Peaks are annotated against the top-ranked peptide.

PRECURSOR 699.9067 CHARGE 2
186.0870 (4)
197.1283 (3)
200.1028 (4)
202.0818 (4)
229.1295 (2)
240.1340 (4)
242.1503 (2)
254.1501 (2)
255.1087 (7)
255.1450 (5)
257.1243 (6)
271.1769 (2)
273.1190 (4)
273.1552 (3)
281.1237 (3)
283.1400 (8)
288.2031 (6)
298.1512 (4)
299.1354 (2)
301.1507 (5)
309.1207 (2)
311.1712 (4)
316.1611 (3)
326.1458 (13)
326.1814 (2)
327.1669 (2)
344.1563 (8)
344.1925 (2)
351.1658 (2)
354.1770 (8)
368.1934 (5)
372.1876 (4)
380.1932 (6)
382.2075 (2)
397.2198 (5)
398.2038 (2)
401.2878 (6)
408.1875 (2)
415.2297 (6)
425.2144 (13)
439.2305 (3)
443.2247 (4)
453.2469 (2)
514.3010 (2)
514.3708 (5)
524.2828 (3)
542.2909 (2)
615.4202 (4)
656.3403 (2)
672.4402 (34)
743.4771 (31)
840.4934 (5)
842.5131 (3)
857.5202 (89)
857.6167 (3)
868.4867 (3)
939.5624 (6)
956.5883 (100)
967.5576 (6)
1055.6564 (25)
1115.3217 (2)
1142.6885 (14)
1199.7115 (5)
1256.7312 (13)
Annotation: 288.2031 y(2) +LR | 401.2878 y(3) +I | 514.3708 y(4) +I | 615.4202 y(5) +T | 672.4402 y(6) +G | 743.4771 y(7) +A | 857.5202 y(8) +N | 956.5883 y(9) +V | 1055.6564 y(10) +V | 1142.6885 y(11) +S | 1199.7115 y(12) +G | 1256.7312 y(13) +G | 200.1028 b(3) +AAG | 257.1243 b(4) +G | 344.1563 b(5) +S | 443.2247 b(6) +V | 542.2909 b(7) +V | 656.3403 b(8) +N | 271.1769 y(2)-NH3 | 840.4934 y(8)-NH3 | 939.5624 y(9)-NH3 | 326.1458 b(5)-H2O | 425.2144 b(6)-H2O | 524.2828 b(7)-H2O | 229.1295 a(4) | 316.1611 a(5) | 415.2297 a(6) | 514.3010 a(7) | 186.0870 NA internal | 202.0818 GGS internal | 273.1190 AGGS internal | 301.1507 GGSV internal
Match: AAGGSVVNAGTIILR (prob. 99%)
Modified residues: none
Molecular formula: C60H107N19O19
Theoretical neutral mass: 1397.7991 Da
Precursor error: -0.2 ppm
Share of listed intensity explained: 79%
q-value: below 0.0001
Protein match: Large ribosomal subunit protein bL27 (rpmA, Q8KCB7)
Protein's organism: Chlorobaculum tepidum
Measured neutral mass: 1397.799 Da

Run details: The sample is from Chlorobaculum tepidum TLS. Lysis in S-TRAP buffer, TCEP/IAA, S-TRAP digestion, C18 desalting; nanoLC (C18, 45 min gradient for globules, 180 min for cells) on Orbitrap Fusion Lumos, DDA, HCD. The sample: material: whole cell lysate; time: 40 hours post incubation. The sample was digested using trypsin. The peptide ions were fragmented by HCD.